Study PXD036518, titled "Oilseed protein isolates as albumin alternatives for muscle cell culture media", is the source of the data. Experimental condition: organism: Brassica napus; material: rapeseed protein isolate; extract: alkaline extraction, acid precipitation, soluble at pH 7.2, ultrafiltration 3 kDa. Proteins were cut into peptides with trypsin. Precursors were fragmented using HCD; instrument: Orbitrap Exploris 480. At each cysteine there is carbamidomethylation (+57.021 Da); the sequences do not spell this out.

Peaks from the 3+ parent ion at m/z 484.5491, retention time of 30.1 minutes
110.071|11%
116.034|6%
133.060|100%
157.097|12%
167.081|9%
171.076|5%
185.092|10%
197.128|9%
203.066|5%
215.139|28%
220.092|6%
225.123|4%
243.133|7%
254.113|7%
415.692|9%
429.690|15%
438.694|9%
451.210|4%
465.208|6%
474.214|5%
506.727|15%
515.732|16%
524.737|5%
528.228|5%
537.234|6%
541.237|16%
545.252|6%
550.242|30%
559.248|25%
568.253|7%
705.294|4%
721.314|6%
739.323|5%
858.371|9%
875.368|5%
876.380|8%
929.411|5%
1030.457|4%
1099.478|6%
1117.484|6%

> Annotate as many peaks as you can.
133.060 is y1 | 220.092 is y2 | 243.133 is b2 | 739.323 is b6 | 876.380 is b7 | 438.694 is b7++ | 474.214 is b8++ | 524.737 is b9++ | 568.253 is b10++ | 116.034 is y1-NH3 | 203.066 is y2-NH3 | 225.123 is b2-H2O | 721.314 is b6-H2O | 858.371 is b7-H2O | 429.690 is b7-H2O++ | 929.411 is b8-H2O | 465.208 is b8-H2O++ | 1030.457 is b9-H2O | 515.732 is b9-H2O++ | 1117.484 is b10-H2O | 559.248 is b10-H2O++ | 215.139 is a2 | 157.097 is internal SP-CO | 167.081 is internal SP-H2O | 185.092 is internal SP | 110.071 is Imm-H

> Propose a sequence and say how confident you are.
ELTEHEHATSPSN (0.99)

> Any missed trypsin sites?
The peptide contains none.